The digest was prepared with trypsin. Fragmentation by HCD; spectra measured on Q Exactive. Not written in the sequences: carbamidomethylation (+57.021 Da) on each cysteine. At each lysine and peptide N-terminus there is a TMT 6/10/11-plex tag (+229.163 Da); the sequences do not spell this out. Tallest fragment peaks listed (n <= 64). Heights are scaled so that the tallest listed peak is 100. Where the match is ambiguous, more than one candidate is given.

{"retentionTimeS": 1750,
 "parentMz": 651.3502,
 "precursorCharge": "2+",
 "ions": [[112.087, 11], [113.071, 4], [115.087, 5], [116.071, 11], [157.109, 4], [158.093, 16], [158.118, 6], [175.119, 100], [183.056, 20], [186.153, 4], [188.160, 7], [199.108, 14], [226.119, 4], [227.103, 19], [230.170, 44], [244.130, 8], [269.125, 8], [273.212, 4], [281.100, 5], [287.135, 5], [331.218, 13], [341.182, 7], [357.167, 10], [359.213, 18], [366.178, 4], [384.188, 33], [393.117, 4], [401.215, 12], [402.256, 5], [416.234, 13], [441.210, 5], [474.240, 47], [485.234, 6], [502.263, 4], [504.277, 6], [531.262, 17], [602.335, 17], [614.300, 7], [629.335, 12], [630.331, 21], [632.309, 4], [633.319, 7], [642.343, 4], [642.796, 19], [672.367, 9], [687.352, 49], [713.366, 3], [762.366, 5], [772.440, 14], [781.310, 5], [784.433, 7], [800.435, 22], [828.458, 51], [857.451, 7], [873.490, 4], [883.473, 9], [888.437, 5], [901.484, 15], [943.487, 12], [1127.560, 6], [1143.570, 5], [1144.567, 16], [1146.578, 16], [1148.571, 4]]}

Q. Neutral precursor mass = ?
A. Neutral mass = 2 × (m/z − 1.00728) = 1300.686 Da.

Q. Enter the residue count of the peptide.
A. The peptide is 10 residues long.

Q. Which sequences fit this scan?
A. EN(+0.98)GVGITPER, probability 99%

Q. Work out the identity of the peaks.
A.
y1: 175.119
y3: 401.215
y4: 502.263
y6: 672.367
y8: 828.458
y9: 943.487
b1: 359.213
b2: 474.240
b3: 531.262
b4: 630.331
b5: 687.352
b6: 800.435
b7: 901.484
y1-H2O: 157.109
y1-NH3: 158.093
y2-NH3: 287.135
y3-NH3: 384.188
y4-NH3: 485.234
b7-H2O: 883.473
a1: 331.218
a4: 602.335
a6: 772.440
a7: 873.490
prec-H2O(2+): 642.343
TP internal: 199.108
PE internal: 227.103
imm. R-NH3: 112.087
cleaved tag: 230.170

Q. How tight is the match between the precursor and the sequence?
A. Theoretical m/z 651.3486; mass error +2.5 ppm.

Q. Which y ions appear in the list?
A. y1, y3, y4, y6, y8 and y9.

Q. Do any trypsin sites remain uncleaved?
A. Missed cleavages: none.

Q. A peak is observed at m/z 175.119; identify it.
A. You are looking at y1 at m/z 175.119, which corresponds to the last residue (R), charge 1+.